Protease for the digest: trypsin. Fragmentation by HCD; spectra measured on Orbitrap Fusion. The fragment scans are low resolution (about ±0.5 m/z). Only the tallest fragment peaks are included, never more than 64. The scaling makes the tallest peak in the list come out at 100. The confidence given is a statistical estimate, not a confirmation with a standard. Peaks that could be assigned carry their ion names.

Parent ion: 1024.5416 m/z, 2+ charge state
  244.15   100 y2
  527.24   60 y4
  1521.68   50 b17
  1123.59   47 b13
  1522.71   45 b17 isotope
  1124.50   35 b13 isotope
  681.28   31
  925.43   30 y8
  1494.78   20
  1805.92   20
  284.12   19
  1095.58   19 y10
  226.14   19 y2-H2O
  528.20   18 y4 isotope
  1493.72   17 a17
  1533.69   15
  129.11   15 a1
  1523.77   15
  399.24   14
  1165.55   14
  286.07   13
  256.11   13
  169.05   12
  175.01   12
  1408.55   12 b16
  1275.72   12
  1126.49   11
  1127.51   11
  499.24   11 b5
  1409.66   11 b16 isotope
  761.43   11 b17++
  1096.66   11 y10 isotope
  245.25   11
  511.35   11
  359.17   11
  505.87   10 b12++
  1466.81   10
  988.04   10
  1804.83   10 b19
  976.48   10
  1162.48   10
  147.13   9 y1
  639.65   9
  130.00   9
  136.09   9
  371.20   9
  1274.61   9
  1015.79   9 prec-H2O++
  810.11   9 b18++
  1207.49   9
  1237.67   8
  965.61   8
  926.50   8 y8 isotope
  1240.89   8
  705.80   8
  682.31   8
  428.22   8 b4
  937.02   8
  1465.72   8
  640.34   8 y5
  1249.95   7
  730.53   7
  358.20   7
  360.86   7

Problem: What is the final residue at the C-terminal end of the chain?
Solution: Lysine (K).

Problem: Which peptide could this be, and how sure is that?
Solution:
1) RAEAAPAATGGGIPGMLPWPK (0.99)

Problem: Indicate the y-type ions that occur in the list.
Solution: y1, y2, y4, y5, y8 and y10.